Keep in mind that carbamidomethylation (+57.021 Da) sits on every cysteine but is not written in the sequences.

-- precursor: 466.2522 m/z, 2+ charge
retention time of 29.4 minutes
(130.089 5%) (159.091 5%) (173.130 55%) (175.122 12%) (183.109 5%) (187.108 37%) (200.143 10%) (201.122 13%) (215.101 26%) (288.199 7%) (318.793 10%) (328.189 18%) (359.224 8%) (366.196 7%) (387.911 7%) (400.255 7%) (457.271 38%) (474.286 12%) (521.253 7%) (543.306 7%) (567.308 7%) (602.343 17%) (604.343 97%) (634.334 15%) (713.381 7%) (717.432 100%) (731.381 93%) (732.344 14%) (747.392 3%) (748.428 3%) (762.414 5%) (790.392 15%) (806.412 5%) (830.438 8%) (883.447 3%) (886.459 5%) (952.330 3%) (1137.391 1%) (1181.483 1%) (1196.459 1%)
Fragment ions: Imm-W = 159.091, a(2) = 173.130, y(1) = 175.122, b(2) = 201.122, y(2) = 288.199, y(5)(2+) = 366.196, y(3) = 474.286, y(4) = 602.343, y(5)-H2O = 713.381, y(5) = 731.381, y(6) = 830.438
Candidate: TVEQWLR
Reliability: very strong, 99%
PTMs: none
Calculated mass: 930.4923 Da
Error: -2.6 ppm
Explained intensity: 34%
Bonds covered: 6 of 6
Protein: ABC transporter I family member 20 like (CEY00_Acc10915, A0A2R6R148)
Location: 252-258
Precursor neutral mass: 930.490 Da
Order not shown by the fragments: none

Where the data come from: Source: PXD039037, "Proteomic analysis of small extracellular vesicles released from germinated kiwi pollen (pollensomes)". The sample derives from Actinidia chinensis. The sample: material: extracellular vesicles from pollen; treatment: germinated pollen; medium: germination medium (10% sucrose, boric acid, calcium nitrate). Cleavage enzyme: trypsin. Instrument = TripleTOF 6600.